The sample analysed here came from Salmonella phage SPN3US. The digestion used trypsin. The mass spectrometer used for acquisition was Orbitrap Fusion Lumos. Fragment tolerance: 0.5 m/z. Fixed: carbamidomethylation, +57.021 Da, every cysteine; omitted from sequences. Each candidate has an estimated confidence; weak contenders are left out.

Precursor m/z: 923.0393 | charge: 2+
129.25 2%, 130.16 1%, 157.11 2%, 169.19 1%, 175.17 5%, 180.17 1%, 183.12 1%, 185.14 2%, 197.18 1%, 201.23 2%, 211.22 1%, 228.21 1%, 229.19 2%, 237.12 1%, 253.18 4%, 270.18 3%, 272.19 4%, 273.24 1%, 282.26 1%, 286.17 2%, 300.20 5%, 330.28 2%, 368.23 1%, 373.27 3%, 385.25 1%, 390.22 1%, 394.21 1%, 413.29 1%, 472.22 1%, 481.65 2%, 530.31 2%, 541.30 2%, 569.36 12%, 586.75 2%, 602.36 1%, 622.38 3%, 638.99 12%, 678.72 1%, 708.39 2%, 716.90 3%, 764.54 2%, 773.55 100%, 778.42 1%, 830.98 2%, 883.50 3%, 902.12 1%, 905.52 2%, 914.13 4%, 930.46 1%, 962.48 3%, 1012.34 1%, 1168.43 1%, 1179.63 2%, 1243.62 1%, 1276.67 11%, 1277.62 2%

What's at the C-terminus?
R = arginine.

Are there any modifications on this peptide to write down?
None to report.

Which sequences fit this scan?
1) ALDIRPPAQPLALVSGAR: 0.99

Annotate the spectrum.
175.17 y1, 883.50 y9, 1276.67 y13, 638.99 y13 2+, 716.90 y14 2+, 773.55 y15 2+, 185.14 b2, 300.20 b3, 569.36 b5, 962.48 b9, 622.38 b12 2+, 373.27 y4-NH3, 272.19 a3, 914.13 parent-H2O 2+, 1277.62 y13 isotope

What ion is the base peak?
m/z 773.55, ion y15 2+, the last 15 residues (IRPPAQPLALVSGAR), charge 2+.

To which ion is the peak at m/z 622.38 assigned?
The peak at m/z 622.38 is assigned to b12 2+, which represents the first 12 residues (ALDIRPPAQPLA), charge 2+.